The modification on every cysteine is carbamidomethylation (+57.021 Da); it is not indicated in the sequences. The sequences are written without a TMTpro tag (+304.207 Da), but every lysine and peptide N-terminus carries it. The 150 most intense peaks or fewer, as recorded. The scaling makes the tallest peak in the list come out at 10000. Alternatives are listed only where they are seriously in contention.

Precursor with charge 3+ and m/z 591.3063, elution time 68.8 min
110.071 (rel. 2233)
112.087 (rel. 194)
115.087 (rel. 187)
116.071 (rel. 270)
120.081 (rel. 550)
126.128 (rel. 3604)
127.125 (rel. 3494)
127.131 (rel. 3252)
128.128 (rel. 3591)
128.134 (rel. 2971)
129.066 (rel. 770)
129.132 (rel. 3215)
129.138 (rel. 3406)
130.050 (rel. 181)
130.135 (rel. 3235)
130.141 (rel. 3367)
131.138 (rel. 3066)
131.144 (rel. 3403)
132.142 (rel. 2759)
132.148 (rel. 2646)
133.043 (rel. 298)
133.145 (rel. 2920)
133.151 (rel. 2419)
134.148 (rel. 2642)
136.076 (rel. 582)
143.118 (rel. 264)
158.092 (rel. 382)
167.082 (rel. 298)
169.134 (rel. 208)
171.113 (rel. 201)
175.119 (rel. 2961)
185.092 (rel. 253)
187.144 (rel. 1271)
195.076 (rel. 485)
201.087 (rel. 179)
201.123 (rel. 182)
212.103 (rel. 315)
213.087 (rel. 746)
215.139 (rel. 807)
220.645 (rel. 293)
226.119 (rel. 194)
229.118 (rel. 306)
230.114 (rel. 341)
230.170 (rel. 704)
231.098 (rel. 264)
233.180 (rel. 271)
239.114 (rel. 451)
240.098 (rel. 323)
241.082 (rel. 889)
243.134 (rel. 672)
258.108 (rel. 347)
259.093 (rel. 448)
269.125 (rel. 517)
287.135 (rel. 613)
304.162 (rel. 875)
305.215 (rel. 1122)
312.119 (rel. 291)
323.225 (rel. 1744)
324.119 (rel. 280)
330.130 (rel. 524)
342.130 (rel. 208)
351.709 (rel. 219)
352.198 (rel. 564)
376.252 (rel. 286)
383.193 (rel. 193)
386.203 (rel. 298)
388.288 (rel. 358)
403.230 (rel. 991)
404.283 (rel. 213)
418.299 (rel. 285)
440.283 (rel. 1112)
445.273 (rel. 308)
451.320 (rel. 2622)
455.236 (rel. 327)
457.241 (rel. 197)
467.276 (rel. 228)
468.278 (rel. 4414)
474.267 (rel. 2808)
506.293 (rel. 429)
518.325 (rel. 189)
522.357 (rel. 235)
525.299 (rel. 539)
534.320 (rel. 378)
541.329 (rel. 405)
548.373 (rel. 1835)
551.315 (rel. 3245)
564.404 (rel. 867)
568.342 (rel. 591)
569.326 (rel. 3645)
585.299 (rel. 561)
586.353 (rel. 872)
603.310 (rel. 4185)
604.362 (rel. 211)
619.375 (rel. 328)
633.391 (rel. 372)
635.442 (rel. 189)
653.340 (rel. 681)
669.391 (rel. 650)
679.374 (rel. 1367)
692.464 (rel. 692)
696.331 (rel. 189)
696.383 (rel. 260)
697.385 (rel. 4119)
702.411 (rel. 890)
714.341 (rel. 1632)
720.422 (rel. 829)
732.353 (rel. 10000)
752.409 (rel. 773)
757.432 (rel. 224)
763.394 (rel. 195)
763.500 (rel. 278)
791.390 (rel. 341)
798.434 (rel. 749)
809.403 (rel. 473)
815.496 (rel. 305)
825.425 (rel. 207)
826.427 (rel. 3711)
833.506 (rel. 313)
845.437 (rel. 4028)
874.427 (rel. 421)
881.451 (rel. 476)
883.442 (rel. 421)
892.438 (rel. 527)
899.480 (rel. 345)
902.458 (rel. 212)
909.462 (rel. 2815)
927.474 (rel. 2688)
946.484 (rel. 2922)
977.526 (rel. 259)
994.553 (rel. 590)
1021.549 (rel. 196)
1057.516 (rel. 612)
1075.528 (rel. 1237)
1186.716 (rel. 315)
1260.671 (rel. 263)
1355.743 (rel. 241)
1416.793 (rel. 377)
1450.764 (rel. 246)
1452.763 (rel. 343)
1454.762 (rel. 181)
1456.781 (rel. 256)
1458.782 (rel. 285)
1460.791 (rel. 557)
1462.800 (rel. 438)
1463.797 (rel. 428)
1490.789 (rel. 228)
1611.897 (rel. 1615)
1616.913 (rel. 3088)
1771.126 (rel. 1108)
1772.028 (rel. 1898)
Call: YTQETIEEAVER
Probability: 99%
Formula: C70[13C]7H123N17[15N]2O28; Precursor mass error: +0.6 ppm; Cleavages seen: 11 of 11; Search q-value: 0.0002; Protein: von Willebrand factor A domain-containing protein 5A (Vwa5a, Q75WE7)
Annotation: 112.09 R-NH3 immonium, 126.13 tag reporter, 127.13 tag reporter, 127.13 tag reporter, 128.13 tag reporter, 128.13 tag reporter, 129.13 tag reporter, 129.14 tag reporter, 130.14 tag reporter, 130.14 tag reporter, 131.14 tag reporter, 131.14 tag reporter, 132.14 tag reporter, 132.15 tag reporter, 133.15 tag reporter, 133.15 tag reporter, 134.15 tag reporter, 136.08 Y immonium, 143.12 internal AV-CO, 158.09 y1-NH3, 171.11 internal AV, 175.12 y1, 187.14 internal TI-CO, 201.09 internal EA, 201.12 internal VE-CO, 212.10 internal TQ-H2O, 213.09 internal ET-H2O, 215.14 internal TI, 229.12 internal VE, 230.11 internal TQ, 231.10 internal ET, 240.10 internal QE-H2O, 241.08 internal EE-H2O, 243.13 internal IE, 258.11 internal QE, 259.09 internal EE, 287.14 y2-NH3, 304.16 y2, 305.22 cleaved tag, 312.12 internal EEA-H2O, 330.13 internal EEA, 386.20 y3-NH3, 403.23 y3, 440.28 a1, 457.24 y4-NH3, 468.28 b1, 474.27 y4, 541.33 a2, 551.32 b2-H2O, 569.33 b2, 585.30 parent-H2O^3, 603.31 y5, 669.39 a3, 679.37 b3-H2O, 697.39 b3, 714.34 y6-H2O, 732.35 y6, 798.43 a4, 809.40 b4-NH3, 826.43 b4, 845.44 y7, 899.48 a5, 909.46 b5-H2O, 927.47 b5, 946.48 y8, 1057.52 y9-H2O, 1075.53 y9

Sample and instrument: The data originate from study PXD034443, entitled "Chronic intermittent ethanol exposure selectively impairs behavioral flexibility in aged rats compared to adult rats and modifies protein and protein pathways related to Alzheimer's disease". Sample: Rattus norvegicus. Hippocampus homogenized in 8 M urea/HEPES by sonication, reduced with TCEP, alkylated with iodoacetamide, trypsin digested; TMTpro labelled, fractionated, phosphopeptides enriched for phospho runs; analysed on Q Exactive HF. Recorded for this sample: material: hippocampus; time: young adult (8 weeks old at start); tmt mix: ethanol gavage and water gavage rats; fraction: 7. The enzyme used for digestion was trypsin. Which instrument? Q Exactive HF.